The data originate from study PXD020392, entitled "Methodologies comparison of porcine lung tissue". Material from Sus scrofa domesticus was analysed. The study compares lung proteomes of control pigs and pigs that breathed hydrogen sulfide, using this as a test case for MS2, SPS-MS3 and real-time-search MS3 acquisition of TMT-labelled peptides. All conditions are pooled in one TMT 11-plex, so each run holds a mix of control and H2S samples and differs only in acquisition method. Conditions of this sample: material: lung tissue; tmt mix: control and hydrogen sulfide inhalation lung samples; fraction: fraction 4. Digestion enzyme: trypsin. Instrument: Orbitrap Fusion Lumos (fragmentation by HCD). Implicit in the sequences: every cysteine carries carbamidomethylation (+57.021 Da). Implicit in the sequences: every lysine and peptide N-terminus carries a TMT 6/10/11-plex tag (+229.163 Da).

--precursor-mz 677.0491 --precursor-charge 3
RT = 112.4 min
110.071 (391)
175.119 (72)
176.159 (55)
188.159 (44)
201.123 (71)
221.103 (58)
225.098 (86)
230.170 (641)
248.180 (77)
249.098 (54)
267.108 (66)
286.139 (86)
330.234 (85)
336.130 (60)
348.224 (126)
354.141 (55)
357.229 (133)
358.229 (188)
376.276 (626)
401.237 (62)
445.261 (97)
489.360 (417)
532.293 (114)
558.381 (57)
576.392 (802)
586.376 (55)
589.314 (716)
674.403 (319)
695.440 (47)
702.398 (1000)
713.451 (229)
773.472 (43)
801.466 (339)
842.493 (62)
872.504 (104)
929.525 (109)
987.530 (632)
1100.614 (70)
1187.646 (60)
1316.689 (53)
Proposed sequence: QSSGIVADLSEHSLK
How sure: firm, 99%
Modifications: only the fixed ones | Intensity explained: 95% | Bonds covered: 14 of 14
Assigned peaks:
110.071 (391) (imm(H))
175.119 (72) (n/a)
176.159 (55) (n/a)
188.159 (44) (n/a)
201.123 (71) (internal LS)
221.103 (58) (n/a)
225.098 (86) (internal HS)
230.170 (641) (cleaved tag)
248.180 (77) (n/a)
249.098 (54) (internal EH-H2O)
267.108 (66) (internal EH)
286.139 (86) (internal VAD)
330.234 (85) (a1)
336.130 (60) (internal SEH-H2O)
348.224 (126) (y4-H2O^2+)
354.141 (55) (internal SEH)
357.229 (133) (y4^2+)
358.229 (188) (b1)
376.276 (626) (y1)
401.237 (62) (n/a)
445.261 (97) (b2)
489.360 (417) (y2)
532.293 (114) (b3)
558.381 (57) (y3-H2O)
576.392 (802) (y3)
586.376 (55) (n/a)
589.314 (716) (b4)
674.403 (319) (a5)
695.440 (47) (y4-H2O)
702.398 (1000) (b5)
713.451 (229) (y4)
773.472 (43) (a6)
801.466 (339) (b6)
842.493 (62) (y5)
872.504 (104) (b7)
929.525 (109) (y6)
987.530 (632) (b8)
1100.614 (70) (b9)
1187.646 (60) (b10)
1316.689 (53) (b11)